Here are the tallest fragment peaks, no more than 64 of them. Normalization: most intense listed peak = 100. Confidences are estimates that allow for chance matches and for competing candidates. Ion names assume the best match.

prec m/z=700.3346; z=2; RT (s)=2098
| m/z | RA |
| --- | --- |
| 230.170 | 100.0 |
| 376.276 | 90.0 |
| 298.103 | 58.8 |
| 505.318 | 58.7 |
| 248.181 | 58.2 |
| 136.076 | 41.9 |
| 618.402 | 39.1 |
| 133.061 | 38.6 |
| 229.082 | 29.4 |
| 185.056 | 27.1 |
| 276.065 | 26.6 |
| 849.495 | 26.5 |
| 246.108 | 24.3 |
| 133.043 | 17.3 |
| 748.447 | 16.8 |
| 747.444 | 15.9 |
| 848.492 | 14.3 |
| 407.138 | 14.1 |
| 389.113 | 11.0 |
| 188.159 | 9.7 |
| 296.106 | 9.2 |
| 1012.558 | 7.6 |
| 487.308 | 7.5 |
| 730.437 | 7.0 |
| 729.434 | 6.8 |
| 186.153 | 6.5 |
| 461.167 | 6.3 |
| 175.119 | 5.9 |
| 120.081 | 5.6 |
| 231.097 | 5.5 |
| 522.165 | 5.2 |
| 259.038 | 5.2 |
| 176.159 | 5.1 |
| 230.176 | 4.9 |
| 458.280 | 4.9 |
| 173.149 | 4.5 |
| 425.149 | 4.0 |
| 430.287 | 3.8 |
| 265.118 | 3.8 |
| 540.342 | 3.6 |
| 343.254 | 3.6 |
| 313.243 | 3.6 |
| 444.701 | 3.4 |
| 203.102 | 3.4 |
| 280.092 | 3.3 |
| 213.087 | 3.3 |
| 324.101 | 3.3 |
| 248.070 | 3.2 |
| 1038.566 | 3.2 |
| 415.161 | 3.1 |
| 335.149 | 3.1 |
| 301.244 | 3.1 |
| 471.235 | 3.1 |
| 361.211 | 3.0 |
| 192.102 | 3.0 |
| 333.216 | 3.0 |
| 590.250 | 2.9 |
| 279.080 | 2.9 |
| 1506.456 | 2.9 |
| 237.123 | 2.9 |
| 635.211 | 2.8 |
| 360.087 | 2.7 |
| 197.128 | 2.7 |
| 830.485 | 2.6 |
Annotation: 133.04 = imm C(cam), 136.08 = imm Y, 229.08 = b2, 230.17 = cleaved tag, 376.28 = y1, 389.11 = b3, 407.14 = int. C[+57.0215]YT-H2O, 425.15 = int. C[+57.0215]YT, 487.31 = y2-H2O, 505.32 = y2, 618.40 = y3, 635.21 = b5-H2O, 729.43 = y4-H2O, 747.44 = y4, 830.49 = y5-H2O, 848.49 = y5
What it could be:
* [+42.0106]-ADC[+57.0215]YTELEK[+229.1629] | 99%
Modified residues: acetylation on the N-terminus, carbamidomethylation on C3 and a TMT 6/10/11-plex tag on K9
Monoisotopic mass: 1398.6540 Da
Precursor mass error: +0.5 ppm
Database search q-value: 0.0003
Order taken from the database: A1-D2

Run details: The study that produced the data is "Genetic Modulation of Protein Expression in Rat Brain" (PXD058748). Organism(s): Rattus norvegicus. Recorded for this sample: material: whole brain. Cleaved with trypsin. Spectra were recorded on Orbitrap Fusion using HCD fragmentation.